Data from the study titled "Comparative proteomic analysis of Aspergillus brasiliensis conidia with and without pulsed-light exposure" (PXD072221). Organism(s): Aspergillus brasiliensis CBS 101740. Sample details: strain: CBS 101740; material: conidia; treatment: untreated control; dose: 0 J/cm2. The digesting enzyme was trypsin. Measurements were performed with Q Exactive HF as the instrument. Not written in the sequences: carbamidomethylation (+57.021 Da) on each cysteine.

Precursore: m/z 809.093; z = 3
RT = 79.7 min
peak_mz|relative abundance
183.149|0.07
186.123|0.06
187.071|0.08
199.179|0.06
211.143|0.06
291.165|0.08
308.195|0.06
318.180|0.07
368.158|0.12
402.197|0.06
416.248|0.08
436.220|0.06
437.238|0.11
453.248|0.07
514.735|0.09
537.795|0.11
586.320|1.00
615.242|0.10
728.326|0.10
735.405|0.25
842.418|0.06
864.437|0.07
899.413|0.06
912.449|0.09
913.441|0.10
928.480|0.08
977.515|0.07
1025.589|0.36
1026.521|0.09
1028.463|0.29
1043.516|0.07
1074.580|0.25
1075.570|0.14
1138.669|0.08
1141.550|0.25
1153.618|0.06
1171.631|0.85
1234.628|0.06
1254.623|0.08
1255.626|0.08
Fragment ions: {"735.405": "y7", "864.437": "y8", "977.515": "y9", "1074.580": "y10", "537.795": "y10 2+", "1171.631": "y11", "586.320": "y11 2+", "899.413": "b8", "1028.463": "b9", "514.735": "b9 2+", "1141.550": "b10", "1254.623": "b11", "1153.618": "y11-H2O", "183.149": "int LP-CO", "186.123": "int GK", "211.143": "int LP", "308.195": "int LPP", "437.238": "int PPLE", "615.242": "int PSDWE", "728.326": "int PSDWEL", "1255.626": "b11 iso1"}
Sequence: IDGKPSDWELLPPLEPYGSALK - highly likely, 90%
Modified residues: none | Formula: C113H173N25O34 | Theoretical neutral mass: 2424.2577 Da | Share of listed intensity explained: 69% | Backbone bonds with an ion: 8 of 21 | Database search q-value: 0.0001 | Species: Aspergillus brasiliensis | Measured neutral mass: 2424.257 Da